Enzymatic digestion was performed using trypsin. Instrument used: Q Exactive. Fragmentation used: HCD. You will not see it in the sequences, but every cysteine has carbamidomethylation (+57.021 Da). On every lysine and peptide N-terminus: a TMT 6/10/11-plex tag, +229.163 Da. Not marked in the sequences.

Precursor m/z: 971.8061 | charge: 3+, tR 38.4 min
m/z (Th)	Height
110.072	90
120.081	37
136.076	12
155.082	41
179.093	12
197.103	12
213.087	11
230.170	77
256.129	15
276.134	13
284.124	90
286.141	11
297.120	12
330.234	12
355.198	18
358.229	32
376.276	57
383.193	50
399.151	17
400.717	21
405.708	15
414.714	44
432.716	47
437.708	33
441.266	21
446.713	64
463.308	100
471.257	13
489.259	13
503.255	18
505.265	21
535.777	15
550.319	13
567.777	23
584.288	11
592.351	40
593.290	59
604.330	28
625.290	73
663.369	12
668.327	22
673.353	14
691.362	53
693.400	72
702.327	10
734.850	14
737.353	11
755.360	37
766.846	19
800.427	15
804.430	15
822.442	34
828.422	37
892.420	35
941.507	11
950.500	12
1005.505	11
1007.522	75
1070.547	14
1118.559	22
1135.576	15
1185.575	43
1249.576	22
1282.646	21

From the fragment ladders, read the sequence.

The precursor at m/z 971.8061 with charge 3+ has a neutral mass of 2912.396 Da.

y series, read from the C-terminus, starting from water plus a proton (19.018):
y1 376.276: +357.258 = K(+229.16)
y2 463.308: +87.032 = S
y3 592.351: +129.043 = E
y4 693.400: +101.049 = T
y5 822.442: +129.042 = E
y6 950.500: +128.058 = Q
y7 1007.522: +57.022 = G
y8 1135.576: +128.054 = Q
y9 1282.646: +147.070 = F
How far from the last y ion to MH+? 1630.76 = a gap (residues unknown)

The b-ion series, read from the N-terminus, with a start of 1.007 (one proton):
b1 358.229: +357.222 = Q with the terminal +229.16
b2 505.265: +147.036 = M(+15.99)
b3 668.327: +163.062 = Y
b4 755.360: +87.033 = S
b5 892.420: +137.060 = H
b6 1005.505: +113.085 = L/I
b8 1249.576: +244.071 = maybe D + E, or M(+15.99) + P; order not shown

Across the two ladders, b 1249.576 to the complement of y 1282.646: 382.19 = a gap (residues unknown)

Partial sequence: QM[Oxidation]YSHL[244.071][382.19]FQGQETESK. L stands for leucine or isoleucine, which have the same mass.

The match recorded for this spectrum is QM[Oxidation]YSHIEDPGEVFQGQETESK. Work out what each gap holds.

244.071 Da is ED, whose residues add up to 244.070.
382.19 Da is PGEV, whose residues add up to 382.185.
Calculated mass 2912.390 Da; observed 2912.396 Da.

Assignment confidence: high
Annotation:
mz,ion
110.072,immonium H
120.081,immonium F
136.076,immonium Y
155.082,int. PG
213.087,int. DP
230.170,tag ion
276.134,int. FQ
284.124,int. PGE
286.141,int. GEV
330.234,a1
358.229,b1
376.276,y1
383.193,int. PGEV
399.151,int. EDPG
437.708,b5-H2O²⁺
441.266,b2-CH4SO
446.713,b5²⁺
463.308,y2
503.255,b6²⁺
505.265,b2
567.777,b7²⁺
592.351,y3
604.330,b3-CH4SO
625.290,b8²⁺
668.327,b3
691.362,y10²⁺
693.400,y4
702.327,b10²⁺
737.353,b4-H2O
755.360,b4
766.846,b11²⁺
804.430,y5-H2O
822.442,y5
828.422,b5-CH4SO
892.420,b5
941.507,b6-CH4SO
950.500,y6
1005.505,b6
1007.522,y7
1070.547,b7-CH4SO
1118.559,y8-NH3
1135.576,y8
1185.575,b8-CH4SO
1249.576,b8
1282.646,y9